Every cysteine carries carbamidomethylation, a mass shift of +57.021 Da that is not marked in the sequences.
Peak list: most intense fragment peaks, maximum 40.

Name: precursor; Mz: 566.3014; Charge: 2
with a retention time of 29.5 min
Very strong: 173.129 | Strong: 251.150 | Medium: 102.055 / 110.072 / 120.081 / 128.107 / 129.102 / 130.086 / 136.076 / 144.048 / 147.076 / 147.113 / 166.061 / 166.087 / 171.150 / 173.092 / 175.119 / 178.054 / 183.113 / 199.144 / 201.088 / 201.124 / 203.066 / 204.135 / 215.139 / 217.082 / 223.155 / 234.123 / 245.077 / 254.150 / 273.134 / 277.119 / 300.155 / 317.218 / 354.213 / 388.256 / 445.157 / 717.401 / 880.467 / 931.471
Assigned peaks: 102.06 = imm E; 129.10 = y1-H2O; 130.09 = y1-NH3; 147.11 = y1; 173.13 = a2; 183.11 = b2-H2O; 201.12 = b2; 204.14 = y2; 300.16 = int. AEV; 317.22 = y3; 388.26 = y4; 445.16 = int. DEAE; 931.47 = y9
Likeliest peptide: SIDEAEVAIGK (90%)
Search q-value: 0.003; Neutral mass: 1130.588 Da

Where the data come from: Organism(s): Macrostomum lignano. Footprint, tail tissue or PNA pull-down proteins reduced (DTT), alkylated (iodoacetamide), digested with trypsin, chymotrypsin, V8, LysC or LysN, ZipTip C18 cleanup; nano-HPLC C18 column coupled to Q Exactive. Sample conditions: strain: DV1. Proteolysis: trypsin. Data were collected with HCD fragmentation on Q Exactive.